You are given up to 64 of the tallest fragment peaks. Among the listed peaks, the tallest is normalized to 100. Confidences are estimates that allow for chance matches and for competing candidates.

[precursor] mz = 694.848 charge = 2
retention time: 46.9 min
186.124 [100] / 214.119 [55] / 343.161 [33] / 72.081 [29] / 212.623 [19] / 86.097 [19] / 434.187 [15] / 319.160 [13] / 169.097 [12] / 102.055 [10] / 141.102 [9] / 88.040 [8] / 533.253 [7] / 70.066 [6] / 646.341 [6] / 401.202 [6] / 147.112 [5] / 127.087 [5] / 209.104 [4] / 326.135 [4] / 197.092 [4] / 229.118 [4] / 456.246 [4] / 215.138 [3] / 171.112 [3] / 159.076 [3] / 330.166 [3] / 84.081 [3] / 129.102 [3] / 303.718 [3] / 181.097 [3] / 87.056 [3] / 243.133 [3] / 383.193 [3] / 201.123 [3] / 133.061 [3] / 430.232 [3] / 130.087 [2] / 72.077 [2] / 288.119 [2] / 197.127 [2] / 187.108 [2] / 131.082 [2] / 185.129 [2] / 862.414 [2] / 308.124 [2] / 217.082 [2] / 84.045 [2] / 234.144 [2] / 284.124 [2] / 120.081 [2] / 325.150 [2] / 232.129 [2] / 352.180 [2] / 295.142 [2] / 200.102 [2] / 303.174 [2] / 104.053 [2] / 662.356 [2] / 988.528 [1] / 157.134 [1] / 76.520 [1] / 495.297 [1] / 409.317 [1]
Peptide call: NVEIASELVDGDK [0.99]
Modifications: none; Molecular formula: C58H97N15O24; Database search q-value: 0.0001; Order taken from the database: N1-V2, S6-E7, G11-D12
Ions assigned:
72.081 → imm(V)
84.045 → imm(E-H2O)
84.081 → imm(K-NH3)
86.097 → imm(L/I)
87.056 → a1
88.040 → imm(D)
102.055 → imm(E)
129.102 → y1-H2O
130.087 → y1-NH3
131.082 → internal AS-CO
147.112 → y1
157.134 → internal IA-CO
159.076 → internal AS
185.129 → internal IA
186.124 → a2
197.092 → b2-NH3
201.123 → internal VE-CO
214.119 → b2
215.138 → internal EI-CO
217.082 → internal SE
229.118 → internal VE
243.133 → internal EI
288.119 → internal ASE
319.160 → y3
325.150 → b3-H2O
326.135 → b3-NH3
330.166 → internal SEL
343.161 → b3
401.202 → internal EIAS
434.187 → y4
456.246 → b4
533.253 → y5
646.341 → y6
862.414 → y8

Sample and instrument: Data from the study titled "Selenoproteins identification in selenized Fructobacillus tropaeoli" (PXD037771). Origin (species): Fructobacillus tropaeoli. Experimental condition: strain: CRL 2034; material: cell-free extract; medium: MRSf; time: 24 h growth; extract: size-exclusion chromatography selenium peak fraction, trypsin digest. The proteins were cleaved with trypsin. Fragmentation by HCD; spectra measured on Q Exactive HF.